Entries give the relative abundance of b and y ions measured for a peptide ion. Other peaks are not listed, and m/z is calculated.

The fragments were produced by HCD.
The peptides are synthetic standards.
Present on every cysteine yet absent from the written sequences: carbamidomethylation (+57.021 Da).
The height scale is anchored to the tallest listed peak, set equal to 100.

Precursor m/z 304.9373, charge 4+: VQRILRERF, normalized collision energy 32
    166.0863 (7) "y1"
    304.1692 (10) "y4++"
    322.1874 (6) "y2"
    330.5383 (3) "y7+++"
    360.7112 (100) "y5++"
    373.2245 (11) "y8+++"
    417.2532 (57) "y6++"
    451.2299 (9) "y3"

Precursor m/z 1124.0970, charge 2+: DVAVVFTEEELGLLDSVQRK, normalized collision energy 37
    215.1026 (52) "b2"
    286.1397 (100) "b3"
    385.2082 (45) "b4"
    484.2766 (8) "b5"
    617.3729 (29) "y5"
    732.3926 (6) "b7"
    732.3999 (6) "y6"
    1015.5895 (22) "y9"
    1128.6736 (8) "y10"
    1386.7587 (18) "y12"
    1616.8490 (11) "y14"
    1763.9174 (21) "y15"
    1862.9858 (8) "y16"

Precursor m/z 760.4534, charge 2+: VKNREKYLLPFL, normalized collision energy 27
    132.1019 (1) "y1"
    228.1707 (1) "b2"
    279.1703 (11) "y2"
    342.2136 (1) "b3"
    376.2231 (100) "y3"
    459.7614 (1) "b7++"
    489.3072 (12) "y4"
    498.3147 (1) "b4"
    572.8455 (32) "b9++"
    602.3912 (1) "y5"
    621.3719 (21) "b10++"
    627.3573 (1) "b5"
    646.8717 (1) "y10++"
    694.9061 (30) "b11++"
    710.9192 (3) "y11++"
    755.4523 (5) "b6"
    765.4545 (1) "y6"
    893.5495 (1) "y7"
    918.5156 (4) "b7"
    1031.5996 (14) "b8"
    1144.6837 (94) "b9"
    1292.7361 (1) "y10"

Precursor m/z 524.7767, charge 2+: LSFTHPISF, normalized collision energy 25
    166.0863 (42) "y1"
    201.1234 (57) "b2"
    253.1183 (54) "y2"
    342.1792 (1) "b6++"
    348.1918 (2) "b3"
    366.2024 (1) "y3"
    398.7213 (4) "b7++"
    424.7187 (9) "y7++"
    442.2372 (9) "b8++"
    449.2395 (2) "b4"
    463.2551 (28) "y4"
    468.2347 (3) "y8++"
    586.2984 (17) "b5"
    600.3140 (10) "y5"
    683.3511 (18) "b6"
    701.3617 (23) "y6"
    796.4352 (42) "b7"
    848.4301 (100) "y7"
    883.4672 (27) "b8"
    935.4622 (92) "y8"

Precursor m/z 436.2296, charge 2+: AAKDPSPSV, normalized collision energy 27
    118.0863 (21) "y1"
    143.0815 (25) "b2"
    205.1183 (13) "y2"
    271.1765 (4) "b3"
    285.6477 (4) "b6++"
    302.1711 (84) "y3"
    334.1741 (18) "b7++"
    377.6901 (18) "b8++"
    386.2034 (30) "b4"
    400.7111 (3) "y8++"
    483.2562 (4) "b5"
    486.2558 (12) "y5"
    570.2882 (100) "b6"
    601.2828 (4) "y6"
    667.3409 (4) "b7"
    729.3777 (76) "y7"
    754.3730 (27) "b8"
    800.4149 (24) "y8"